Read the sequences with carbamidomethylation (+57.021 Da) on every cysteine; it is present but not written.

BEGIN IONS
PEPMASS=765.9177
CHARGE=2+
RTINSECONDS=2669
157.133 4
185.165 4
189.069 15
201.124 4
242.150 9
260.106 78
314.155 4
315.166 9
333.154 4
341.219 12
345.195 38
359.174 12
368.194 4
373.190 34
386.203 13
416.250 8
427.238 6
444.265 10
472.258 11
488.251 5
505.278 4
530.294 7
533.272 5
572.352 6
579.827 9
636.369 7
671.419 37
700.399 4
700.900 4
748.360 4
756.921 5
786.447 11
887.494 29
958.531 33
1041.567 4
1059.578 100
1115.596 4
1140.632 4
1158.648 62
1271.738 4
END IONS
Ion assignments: 189.069 b2+, 201.124 internal VT, 242.150 internal GAI, 260.106 b3+, 341.219 internal GAIV, 345.195 a4+, 373.190 b4+, 416.250 y4+, 444.265 a5+, 472.258 b5+, 530.294 y10++, 572.352 y5+, 579.827 y11++, 636.369 y12++, 671.419 y6+, 700.399 y14++, 700.900 y14++ isotope, 786.447 y7+, 887.494 y8+, 958.531 y9+, 1041.567 y10-H2O+, 1059.578 y10+, 1115.596 b11+, 1140.632 y11-H2O+, 1158.648 y11+, 1271.738 y12+
Proposed peptide: MGAIVTATDVRPATK (prob. 0.99)
Molecular formula: C65H115N19O21S
Cleavages seen: 11 of 14
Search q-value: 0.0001

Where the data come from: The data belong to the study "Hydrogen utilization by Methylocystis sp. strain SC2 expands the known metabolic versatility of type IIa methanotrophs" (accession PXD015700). This sample is of Methylocystis hydrogenophila origin. Sample details: strain: SC2; material: cells. Digest: trypsin. MS/MS acquired on Q Exactive.